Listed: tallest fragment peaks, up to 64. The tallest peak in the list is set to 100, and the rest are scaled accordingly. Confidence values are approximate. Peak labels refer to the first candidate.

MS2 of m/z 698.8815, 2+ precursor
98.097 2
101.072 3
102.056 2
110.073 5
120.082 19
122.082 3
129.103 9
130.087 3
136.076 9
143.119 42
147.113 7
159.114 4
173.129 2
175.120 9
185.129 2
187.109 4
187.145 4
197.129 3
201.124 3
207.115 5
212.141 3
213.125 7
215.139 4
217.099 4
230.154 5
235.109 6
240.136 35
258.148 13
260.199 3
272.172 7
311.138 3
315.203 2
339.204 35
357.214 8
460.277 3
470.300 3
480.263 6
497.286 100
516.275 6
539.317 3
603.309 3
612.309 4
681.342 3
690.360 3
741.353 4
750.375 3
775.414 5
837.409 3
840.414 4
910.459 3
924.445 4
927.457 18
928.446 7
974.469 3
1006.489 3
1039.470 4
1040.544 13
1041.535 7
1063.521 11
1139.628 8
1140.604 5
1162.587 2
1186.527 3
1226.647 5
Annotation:
* 101.07 = Q immonium
* 102.06 = E immonium
* 143.12 = a1
* 159.11 = int SV-CO
* 173.13 = int IS-CO
* 175.12 = y1
* 187.11 = int SV
* 201.12 = int IS
* 230.15 = a2
* 240.14 = b2-H2O
* 258.15 = b2
* 339.20 = b3-H2O
* 357.21 = b3
* 470.30 = b4
* 480.26 = y4-NH3
* 497.29 = y4
* 539.32 = b5-H2O
* 612.31 = y5
* 690.36 = p-NH3++
* 741.35 = y6
* 840.41 = y7
* 927.46 = y8
* 1040.54 = y9
* 1139.63 = y10
* 1226.65 = y11
Best match: (+57.02)-LSVISVEDPPQR
Confidence in the match: good
Mods: carbamidomethylation on the N-terminus
Calculated monoisotopic mass: 1395.7358 Da
Share of listed intensity explained: 64%
Backbone bonds with an ion: 9 of 11
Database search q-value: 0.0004
From protein: Electron transfer flavoprotein subunit beta (ETFB, P38117)
Location: 222-233
Order not fixed by the main ion series: P9-Q11

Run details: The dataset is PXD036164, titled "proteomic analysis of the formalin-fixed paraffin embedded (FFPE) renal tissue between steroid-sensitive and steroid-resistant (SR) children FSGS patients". Species of origin: Homo sapiens. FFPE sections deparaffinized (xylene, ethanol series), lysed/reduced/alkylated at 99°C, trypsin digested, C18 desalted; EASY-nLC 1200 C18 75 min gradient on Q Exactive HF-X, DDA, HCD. Sample details: material: kidney biopsy, formalin-fixed paraffin-embedded; clinical group: focal segmental glomerulosclerosis (children). Digestion: trypsin. Fragmentation was carried out by HCD.